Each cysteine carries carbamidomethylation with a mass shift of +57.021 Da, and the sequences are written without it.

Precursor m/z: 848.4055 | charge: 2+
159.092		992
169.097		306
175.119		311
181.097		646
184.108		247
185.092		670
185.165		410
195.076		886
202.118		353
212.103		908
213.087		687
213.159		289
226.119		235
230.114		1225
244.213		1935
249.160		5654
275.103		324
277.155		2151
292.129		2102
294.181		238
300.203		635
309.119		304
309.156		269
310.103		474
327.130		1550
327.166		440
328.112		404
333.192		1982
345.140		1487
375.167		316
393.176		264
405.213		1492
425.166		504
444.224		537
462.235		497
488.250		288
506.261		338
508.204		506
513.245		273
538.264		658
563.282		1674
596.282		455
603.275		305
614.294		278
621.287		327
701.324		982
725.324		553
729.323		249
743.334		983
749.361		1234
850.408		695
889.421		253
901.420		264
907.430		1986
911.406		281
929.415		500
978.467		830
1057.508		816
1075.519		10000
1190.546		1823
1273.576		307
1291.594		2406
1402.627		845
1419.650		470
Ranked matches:
#1 LYQTDPAGTWTEWK - very high, 99%
Molecular formula: C79H110N18O24
Theoretical neutral mass: 1694.7940 Da
Precursor error: +1.4 ppm
Bonds covered: 11 of 13
Order not fixed by the main ion series: L1-Y2, W13-K14
Labelled peaks:
y(9): 1075.52
a(2): 249.16
y(11): 1291.59
b(2): 277.16
YQ internal: 292.13
y(7): 907.43
y(2): 333.19
y(10): 1190.55
y(4): 563.28
QTD-H2O internal: 327.13
b(3): 405.21
QTD internal: 345.14
y(5): 749.36
QT internal: 230.11
imm(W): 159.09
QT-H2O internal: 212.10
y(12)-NH3: 1402.63
y(8): 978.47
y(9)-H2O: 1057.51
y(6): 850.41
DP internal: 213.09
DP-CO internal: 185.09
y(9)++: 538.26
y(3)-H2O: 444.22
YQTD internal: 508.20
y(3): 462.24
y(12): 1419.65
PAGT internal: 327.17
QT-CO internal: 202.12
b(4): 506.26
b(5): 621.29
YQT-H2O internal: 375.17
y(11)-H2O: 1273.58
PA internal: 169.10
b(5)-H2O: 603.28
b(4)-H2O: 488.25
PAGTWT internal: 614.29
PAGTW internal: 513.25
YQT internal: 393.18
y(7)-H2O: 889.42
PAG internal: 226.12

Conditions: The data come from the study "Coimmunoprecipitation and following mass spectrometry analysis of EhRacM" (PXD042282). Sample source (organism): Entamoeba histolytica HM-1:IMSS. Sample details: strain: HM-1:IMSS; material: trophozoites; genotype: empty vector (pEhEx-HA mock); treatment: DSP crosslinking; medium: BIS medium; extract: anti-HA co-immunoprecipitation eluate. Digestion enzyme: trypsin. MS instrument: Orbitrap Fusion Lumos.